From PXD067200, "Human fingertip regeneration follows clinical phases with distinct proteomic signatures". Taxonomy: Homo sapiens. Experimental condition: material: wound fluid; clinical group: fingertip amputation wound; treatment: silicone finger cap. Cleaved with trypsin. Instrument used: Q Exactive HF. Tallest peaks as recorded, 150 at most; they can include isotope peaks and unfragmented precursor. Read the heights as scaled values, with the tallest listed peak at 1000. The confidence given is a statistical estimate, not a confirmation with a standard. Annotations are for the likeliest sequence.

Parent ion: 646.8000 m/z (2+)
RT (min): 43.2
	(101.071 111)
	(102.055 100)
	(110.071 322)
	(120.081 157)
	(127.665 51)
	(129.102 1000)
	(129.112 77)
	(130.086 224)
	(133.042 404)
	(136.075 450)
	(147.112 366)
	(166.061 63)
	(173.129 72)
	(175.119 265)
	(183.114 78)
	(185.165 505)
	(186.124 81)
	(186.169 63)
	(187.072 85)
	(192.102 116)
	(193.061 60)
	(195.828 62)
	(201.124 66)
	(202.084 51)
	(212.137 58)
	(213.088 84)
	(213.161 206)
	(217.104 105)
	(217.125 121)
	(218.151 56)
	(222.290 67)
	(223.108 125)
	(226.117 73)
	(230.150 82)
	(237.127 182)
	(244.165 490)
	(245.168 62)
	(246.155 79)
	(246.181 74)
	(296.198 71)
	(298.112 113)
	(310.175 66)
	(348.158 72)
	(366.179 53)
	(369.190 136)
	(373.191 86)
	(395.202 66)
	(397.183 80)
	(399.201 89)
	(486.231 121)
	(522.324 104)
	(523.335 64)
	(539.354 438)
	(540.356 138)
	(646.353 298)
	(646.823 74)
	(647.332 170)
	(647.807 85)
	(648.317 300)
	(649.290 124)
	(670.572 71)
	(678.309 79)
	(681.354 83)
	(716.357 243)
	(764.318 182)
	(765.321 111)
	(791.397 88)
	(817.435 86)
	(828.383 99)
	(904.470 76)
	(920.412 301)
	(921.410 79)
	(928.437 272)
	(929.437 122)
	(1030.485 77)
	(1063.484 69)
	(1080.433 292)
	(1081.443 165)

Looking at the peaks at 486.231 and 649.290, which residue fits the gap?
The two peaks differ by 163.059; this matches tyrosine (Y), residue mass 163.063.

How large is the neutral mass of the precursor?
That works out to 1291.585 Da: (m/z − 1.00728) × 2.

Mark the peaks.
110.07 imm. H, 129.10 y1-18, 130.09 y1-17, 133.04 imm. C(cam), 136.08 imm. Y, 147.11 y1, 185.17 a2, 186.17 a2 M+1, 213.16 b2, 373.19 b3, 399.20 y3, 486.23 y4, 649.29 y5, 764.32 y6, 765.32 y6 M+1, 920.41 y8, 921.41 y8 M+1, 1080.43 y9, 1081.44 y9 M+1

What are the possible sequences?
VLC(cam)GVDYSHDK (almost certain, 99%)

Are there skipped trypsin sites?
None present.

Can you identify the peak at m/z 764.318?
m/z: 764.318 | Ion: y6 | Description: the last 6 residues (DYSHDK), charge 1+